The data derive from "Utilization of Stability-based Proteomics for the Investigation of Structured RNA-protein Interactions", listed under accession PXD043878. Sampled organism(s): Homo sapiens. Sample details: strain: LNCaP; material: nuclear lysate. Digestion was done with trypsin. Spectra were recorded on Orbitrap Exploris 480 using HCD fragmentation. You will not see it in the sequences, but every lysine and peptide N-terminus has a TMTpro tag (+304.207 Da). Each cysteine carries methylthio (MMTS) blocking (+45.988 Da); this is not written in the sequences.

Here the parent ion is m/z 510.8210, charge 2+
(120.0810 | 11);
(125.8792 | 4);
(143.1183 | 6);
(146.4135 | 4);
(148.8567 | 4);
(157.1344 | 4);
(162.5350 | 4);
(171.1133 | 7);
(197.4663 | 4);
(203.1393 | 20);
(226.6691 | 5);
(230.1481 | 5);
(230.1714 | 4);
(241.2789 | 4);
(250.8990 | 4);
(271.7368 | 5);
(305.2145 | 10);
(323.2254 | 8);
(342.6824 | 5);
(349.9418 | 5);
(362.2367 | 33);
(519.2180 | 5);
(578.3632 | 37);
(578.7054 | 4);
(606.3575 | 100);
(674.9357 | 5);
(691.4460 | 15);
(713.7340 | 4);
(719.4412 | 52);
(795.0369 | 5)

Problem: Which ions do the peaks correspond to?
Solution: y2+ at 203.1393; b1+ at 362.2367; b3+ at 606.3575; b4+ at 719.4412; a3+ at 578.3632; a4+ at 691.4460; int. VA-CO at 143.1183; int. VA at 171.1133; immonium F at 120.0810; whole tag at 305.2145

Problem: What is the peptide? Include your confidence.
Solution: GPFLVAL
Estimated confidence: strong, 85%

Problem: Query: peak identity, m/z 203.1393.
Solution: The ion y2+ gives the peak at m/z 203.1393; it corresponds to the last 2 residues (AL), charge 1+.

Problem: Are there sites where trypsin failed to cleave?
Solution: None were missed.